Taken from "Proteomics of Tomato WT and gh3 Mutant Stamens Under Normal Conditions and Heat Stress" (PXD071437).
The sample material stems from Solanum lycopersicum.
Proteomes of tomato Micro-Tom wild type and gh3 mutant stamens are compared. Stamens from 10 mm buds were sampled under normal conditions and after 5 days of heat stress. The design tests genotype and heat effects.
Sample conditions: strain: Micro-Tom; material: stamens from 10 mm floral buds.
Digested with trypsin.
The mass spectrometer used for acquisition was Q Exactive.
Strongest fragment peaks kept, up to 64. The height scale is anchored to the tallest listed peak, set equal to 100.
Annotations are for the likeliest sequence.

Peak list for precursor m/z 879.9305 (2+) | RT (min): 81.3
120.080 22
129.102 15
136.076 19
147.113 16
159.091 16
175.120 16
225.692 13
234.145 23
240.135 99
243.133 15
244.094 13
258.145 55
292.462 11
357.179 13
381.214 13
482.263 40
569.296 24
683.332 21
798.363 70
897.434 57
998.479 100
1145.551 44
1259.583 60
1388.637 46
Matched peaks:
y1 147.113
y2 234.145
y3 381.214
y4 482.263
y5 569.296
y6 683.332
y7 798.363
y8 897.434
y9 998.479
y10 1145.551
y11 1259.583
y12 1388.637
b3 258.145
y1-H2O 129.102
b3-H2O 240.135
internal LE 243.133
internal EN 244.094
internal LEN 357.179
imm F 120.080
Putative peptide: GSLLENFTVDNSTFSK
Probability: 99%
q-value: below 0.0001 | Protein: Uncharacterized protein (A0A3Q7J1E5) | Location: 167-182 | Organism: Solanum lycopersicum | Measured neutral mass: 1757.846 Da | Residues the ladder does not order: G1-L3